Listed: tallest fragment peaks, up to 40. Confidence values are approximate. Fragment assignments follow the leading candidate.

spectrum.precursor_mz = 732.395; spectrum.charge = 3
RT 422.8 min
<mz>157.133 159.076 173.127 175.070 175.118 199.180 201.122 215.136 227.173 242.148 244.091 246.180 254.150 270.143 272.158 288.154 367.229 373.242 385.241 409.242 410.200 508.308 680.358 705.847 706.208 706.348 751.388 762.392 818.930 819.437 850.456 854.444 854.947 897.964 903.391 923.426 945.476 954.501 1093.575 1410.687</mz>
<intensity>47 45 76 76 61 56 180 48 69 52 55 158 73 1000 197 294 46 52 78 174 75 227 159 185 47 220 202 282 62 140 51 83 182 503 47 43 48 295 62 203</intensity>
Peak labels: 246.180 = y2 +VK, 409.242 = y3 +Y, 508.308 = y4 +V, 680.358 = y6 +GD, 751.388 = y7 +A, 850.456 = y8 +V, 1093.575 = y10 +DK, 1410.687 = y13 +GEM, 705.847 = y13^2+, 762.392 = y14^2+ +L, 818.930 = y15^2+ +I, 854.444 = y16^2+ +A, 897.964 = y17^2+ +S, 954.501 = y18^2+ +L, 175.070 = b2 +SS, 288.154 = b3 +L, 270.143 = b3-18, 159.076 = int(SA), 173.127 = int(SL-28), 199.180 = int(LL-28), 201.122 = int(SL), 227.173 = int(LL), 244.091 = int(AGD), 254.150 = int(LSA-18), 272.158 = int(LSA), 385.241 = int(LLSA), 706.348 = y13^2+ 13C
Likeliest peptide: SSLLSAILGEMDKVAGDVYVK (confidence 99%)
Theoretical neutral mass: 2194.1555 Da; Explained intensity: 85%; Order taken from the database: G9-M11, D12-K13, G16-D17, V20-K21

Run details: The sample was obtained from Trichoplax sp. H2. The proteins had been digested by trypsin. Fragment spectra were generated by HCD and measured on Q Exactive.